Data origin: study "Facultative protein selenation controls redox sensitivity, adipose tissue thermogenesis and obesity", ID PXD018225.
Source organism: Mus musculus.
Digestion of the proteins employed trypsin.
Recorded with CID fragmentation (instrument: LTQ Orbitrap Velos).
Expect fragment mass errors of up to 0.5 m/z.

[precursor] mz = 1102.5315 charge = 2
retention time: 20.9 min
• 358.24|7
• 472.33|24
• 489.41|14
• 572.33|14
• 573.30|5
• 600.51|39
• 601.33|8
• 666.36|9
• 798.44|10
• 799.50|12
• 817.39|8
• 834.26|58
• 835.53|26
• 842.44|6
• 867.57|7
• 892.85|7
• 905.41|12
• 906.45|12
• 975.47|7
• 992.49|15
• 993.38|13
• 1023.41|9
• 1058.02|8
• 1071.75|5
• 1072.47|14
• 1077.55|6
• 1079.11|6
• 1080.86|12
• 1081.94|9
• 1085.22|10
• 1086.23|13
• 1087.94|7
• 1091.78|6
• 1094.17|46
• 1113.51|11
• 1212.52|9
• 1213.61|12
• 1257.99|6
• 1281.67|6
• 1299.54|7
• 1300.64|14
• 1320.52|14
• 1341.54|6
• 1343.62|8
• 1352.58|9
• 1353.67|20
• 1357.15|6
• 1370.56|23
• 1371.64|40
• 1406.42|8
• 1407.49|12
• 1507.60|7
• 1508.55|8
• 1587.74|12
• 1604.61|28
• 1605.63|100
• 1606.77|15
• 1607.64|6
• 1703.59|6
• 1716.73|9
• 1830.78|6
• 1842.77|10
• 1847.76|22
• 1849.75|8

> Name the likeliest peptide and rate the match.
{"(+229.16)-QNQPTSC(+125.05)VSAPASSETSR": "99%"}

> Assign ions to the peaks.
y8 834.26
b3 600.51
y15 1604.61
b2 472.33
b10 1370.56
b10-NH3 1353.67
y10 992.49
a3 572.33
y15-NH3 1587.74
y9 905.41
b7 1113.51
b5 798.44
y6 666.36
b8 1212.52
b10-H2O 1352.58
b3 13C 601.33
y8-NH3 817.39
y14 13C 1508.55
y13 1406.42
b6-H2O 867.57
y14 1507.60
y10-NH3 975.47
b1 358.24
b9 1299.54
b9-H2O 1281.67

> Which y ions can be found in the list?
y6, y8, y9, y10, y13, y14 and y15.